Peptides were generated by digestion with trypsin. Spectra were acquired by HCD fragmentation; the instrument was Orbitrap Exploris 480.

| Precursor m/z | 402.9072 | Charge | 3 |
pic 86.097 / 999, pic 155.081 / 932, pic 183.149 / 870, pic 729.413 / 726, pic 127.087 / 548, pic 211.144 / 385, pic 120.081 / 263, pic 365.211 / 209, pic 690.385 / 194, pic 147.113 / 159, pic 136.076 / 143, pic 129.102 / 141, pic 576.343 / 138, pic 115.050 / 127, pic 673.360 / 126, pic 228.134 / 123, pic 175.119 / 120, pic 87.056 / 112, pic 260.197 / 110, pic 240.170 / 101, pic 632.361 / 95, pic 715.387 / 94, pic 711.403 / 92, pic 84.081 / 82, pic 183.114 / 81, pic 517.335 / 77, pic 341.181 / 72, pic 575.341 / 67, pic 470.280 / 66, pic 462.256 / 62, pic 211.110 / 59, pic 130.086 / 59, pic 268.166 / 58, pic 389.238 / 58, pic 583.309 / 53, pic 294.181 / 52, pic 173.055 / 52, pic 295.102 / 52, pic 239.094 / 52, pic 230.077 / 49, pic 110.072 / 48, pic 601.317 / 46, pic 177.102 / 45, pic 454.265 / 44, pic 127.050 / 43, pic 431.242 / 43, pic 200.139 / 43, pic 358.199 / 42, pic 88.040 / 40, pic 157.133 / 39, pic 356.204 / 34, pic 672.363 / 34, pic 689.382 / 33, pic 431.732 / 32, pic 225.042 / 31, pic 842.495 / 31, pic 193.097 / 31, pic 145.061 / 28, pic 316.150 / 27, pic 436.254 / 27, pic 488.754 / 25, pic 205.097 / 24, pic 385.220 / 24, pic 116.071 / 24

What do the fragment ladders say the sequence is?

The precursor's neutral mass is 1205.700 Da, given m/z 402.9072 and charge 3+.

In the y series, reading runs from the C-terminus and begins at water plus a proton (19.018):
y1 147.113: +128.095 = K
y3 389.238: +242.125 = perhaps E + L/I, or K + N (order unknown)
y4 517.335: +128.097 = K
y5 632.361: +115.026 = tentatively D
y6 729.413: +97.052 = P
y7 842.495: +113.082 = L/I
Mass difference, last y ion to MH+: 364.21 = a gap of unknown composition

b ladder, read from the N-terminal end, beginning with a proton (1.007):
b2 155.081: +154.074 = perhaps G + P (order unknown)
b3 268.166: +113.085 = L/I
b(n) 690.385: +422.219 = a gap of unknown composition

Across the two ladders, b 268.166 to the complement of y 842.495: 97.05 = P

From these steps alone: <154.074>LPLP<115.026>K<242.125>K. L is written for L/I.

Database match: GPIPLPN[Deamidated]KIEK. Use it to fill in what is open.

The gap of 154.074 is GP, calculated 154.074.
The gap of 115.026 is N[Deamidated], calculated 115.027.
The gap of 242.125 is IE, calculated 242.127.
Calculated mass 1205.702 Da; observed 1205.700 Da.

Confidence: very high
Interpreted peaks: y_1 (147.113) | y_3 (389.238) | y_4 (517.335) | y_5 (632.361) | y_6 (729.413) | y_7 (842.495) | y_8++ (470.280) | y_10++ (575.341) | b_2 (155.081) | b_3 (268.166) | b_7 (690.385) | y_1-H2O (129.102) | y_1-NH3 (130.086) | y_6-H2O (711.403) | y_6-H2O++ (356.204) | b_7-H2O (672.363) | b_7-NH3 (673.360) | a_2 (127.087) | a_3 (240.170) | PI-CO internal (183.149) | PI internal (211.144) | PN[Deamidated]K internal (341.181) | LPN[Deamidated]K internal (454.265) | PN[Deamidated]KIE internal (583.309) | immonium K-NH3 (84.081) | immonium L/I (86.097)